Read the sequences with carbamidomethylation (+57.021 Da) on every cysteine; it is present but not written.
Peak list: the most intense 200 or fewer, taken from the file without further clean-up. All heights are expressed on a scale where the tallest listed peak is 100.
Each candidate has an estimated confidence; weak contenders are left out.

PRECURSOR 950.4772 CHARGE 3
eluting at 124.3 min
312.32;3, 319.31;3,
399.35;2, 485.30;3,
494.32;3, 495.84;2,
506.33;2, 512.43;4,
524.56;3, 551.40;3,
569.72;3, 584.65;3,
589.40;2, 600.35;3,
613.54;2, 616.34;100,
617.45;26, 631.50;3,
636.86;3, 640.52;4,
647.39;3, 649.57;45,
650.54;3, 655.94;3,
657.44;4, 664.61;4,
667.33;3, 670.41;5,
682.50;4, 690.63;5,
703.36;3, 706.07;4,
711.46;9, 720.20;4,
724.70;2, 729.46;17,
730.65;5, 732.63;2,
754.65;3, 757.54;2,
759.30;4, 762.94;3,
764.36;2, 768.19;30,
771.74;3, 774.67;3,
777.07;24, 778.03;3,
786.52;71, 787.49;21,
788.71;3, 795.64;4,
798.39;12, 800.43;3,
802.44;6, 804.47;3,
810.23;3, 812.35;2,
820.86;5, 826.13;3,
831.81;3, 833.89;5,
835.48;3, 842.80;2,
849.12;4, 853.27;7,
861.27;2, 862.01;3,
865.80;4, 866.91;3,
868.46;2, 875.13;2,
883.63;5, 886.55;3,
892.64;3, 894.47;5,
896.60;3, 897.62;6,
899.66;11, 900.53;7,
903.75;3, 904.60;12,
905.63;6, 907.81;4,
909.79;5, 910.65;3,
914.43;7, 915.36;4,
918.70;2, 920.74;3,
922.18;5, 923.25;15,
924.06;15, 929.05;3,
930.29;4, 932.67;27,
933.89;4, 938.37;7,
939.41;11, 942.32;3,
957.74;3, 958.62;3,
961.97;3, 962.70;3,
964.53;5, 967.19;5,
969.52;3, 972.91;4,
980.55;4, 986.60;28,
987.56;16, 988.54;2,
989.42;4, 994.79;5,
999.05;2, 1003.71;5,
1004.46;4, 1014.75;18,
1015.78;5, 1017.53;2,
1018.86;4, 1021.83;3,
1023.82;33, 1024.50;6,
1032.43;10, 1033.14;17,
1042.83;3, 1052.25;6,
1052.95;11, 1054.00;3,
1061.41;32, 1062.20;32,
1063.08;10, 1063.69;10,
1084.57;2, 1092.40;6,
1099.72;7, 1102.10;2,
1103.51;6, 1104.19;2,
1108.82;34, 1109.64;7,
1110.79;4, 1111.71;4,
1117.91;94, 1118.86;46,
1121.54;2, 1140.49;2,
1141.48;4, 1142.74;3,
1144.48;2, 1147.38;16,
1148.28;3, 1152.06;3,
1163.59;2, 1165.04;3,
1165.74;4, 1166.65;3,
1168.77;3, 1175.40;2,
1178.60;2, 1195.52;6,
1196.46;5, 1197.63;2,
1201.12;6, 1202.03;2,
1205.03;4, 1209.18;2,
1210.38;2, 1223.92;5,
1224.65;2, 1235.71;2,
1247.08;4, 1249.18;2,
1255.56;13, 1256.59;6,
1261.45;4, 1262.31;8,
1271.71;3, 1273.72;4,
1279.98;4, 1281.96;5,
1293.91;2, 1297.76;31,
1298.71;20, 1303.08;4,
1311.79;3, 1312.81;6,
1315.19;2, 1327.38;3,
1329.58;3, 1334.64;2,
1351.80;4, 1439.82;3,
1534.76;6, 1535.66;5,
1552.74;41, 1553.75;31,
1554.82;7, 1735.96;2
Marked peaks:
* 616.34 = y(5)
* 729.46 = y(6) +I
* 786.52 = y(7) +G
* 899.66 = y(8) +L
* 986.60 = y(9) +S
* 1099.72 = y(10) +I
* 1297.76 = y(12) +PT
* 649.57 = y(12)^2
* 798.39 = y(15)^2 +PSI
* 667.33 = b(5)
* 1140.49 = b(9)
* 1255.56 = b(10) +D
* 1552.74 = b(13) +PSI
* 777.07 = b(13)^2
* 932.67 = b(16)^2 +PTI
* 1032.43 = b(18)^2 +SL
* 1061.41 = b(19)^2 +G
* 1117.91 = b(20)^2 +I
* 768.19 = b(13)-H2O^2
* 1023.82 = b(18)-H2O^2
* 1108.82 = b(20)-H2O^2
* 711.46 = y(6)-H2O or b(12)-H2O^2
* 617.45 = y(5)+i
* 730.65 = y(6)+i
* 787.49 = y(7)+i
* 900.53 = y(8)+i
* 987.56 = y(9)+i
* 1256.59 = b(10)+i
* 1298.71 = y(12)+i
* 1553.75 = b(13)+i
ID: NIEYFSEKEDPSIPTISLGIPNTER
Confidence in the match: firm, 99%
Next best: n/a
Modified residues: none | Formula: C126H197N31O44 | Intensity explained: 51% | Bond coverage: 10 of 24 | Neutral mass: 2848.410 Da | Stretches of unproven order: N1-F5, S6-E9, P11-I13, P14-T15, P21-R25

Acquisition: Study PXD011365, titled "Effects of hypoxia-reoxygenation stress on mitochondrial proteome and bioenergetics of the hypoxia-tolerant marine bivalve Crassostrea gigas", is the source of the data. Sampled organism(s): Magallana gigas. Sample conditions: material: gill mitochondria; extract: phosphoprotein-enriched mitochondrial proteins. Proteins were digested with trypsin. Fragmentation was carried out by CID. Fragments were measured at unit resolution, so match them within 0.5 m/z.